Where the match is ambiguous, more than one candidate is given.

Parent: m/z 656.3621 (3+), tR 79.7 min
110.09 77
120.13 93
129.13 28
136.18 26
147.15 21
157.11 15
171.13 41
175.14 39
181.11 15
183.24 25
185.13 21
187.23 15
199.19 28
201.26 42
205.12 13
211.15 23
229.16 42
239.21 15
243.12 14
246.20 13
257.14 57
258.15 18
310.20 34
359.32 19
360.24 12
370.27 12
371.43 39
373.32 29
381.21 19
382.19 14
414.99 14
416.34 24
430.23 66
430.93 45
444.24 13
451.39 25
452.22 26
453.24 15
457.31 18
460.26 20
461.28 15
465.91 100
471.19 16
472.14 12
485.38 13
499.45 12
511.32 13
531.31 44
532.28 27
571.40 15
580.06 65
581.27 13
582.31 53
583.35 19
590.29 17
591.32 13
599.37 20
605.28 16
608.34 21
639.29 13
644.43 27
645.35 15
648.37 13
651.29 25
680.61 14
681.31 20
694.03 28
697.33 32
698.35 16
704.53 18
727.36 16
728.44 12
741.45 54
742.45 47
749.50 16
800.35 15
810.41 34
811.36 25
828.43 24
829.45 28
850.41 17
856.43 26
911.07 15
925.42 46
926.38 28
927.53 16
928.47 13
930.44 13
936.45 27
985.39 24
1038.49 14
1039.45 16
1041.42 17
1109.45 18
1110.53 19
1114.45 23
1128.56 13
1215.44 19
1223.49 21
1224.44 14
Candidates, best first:
1) FGNAVTHLEAVSPLATLAR (prob. 99%)
Molecular formula: C88H143N25O26; Error: +0.4 ppm; Matched intensity: 22%; Neutral mass: 1966.064 Da
Ions assigned: H immonium = 110.09 | F immonium = 120.13 | y1-H2O = 157.11 | y1 = 175.14 | b2 = 205.12 | y2 = 246.20 | y3 = 359.32 | y7++ = 371.43 | y8++ = 414.99 | y4 = 460.26 | b5-H2O = 471.19 | b9++ = 485.38 | y5 = 531.31 | b6 = 590.29 | y6 = 644.43 | b7 = 727.36 | y7 = 741.45 | y8 = 828.43

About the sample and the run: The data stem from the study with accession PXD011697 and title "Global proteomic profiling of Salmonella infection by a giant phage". The origin of the sample is Salmonella phage SPN3US. Experimental condition: material: cells; medium: M9CA medium with glucose. The peptides come from proteins digested with trypsin. Which instrument? Orbitrap Fusion Lumos. The fragment scans are low resolution (about ±0.5 m/z).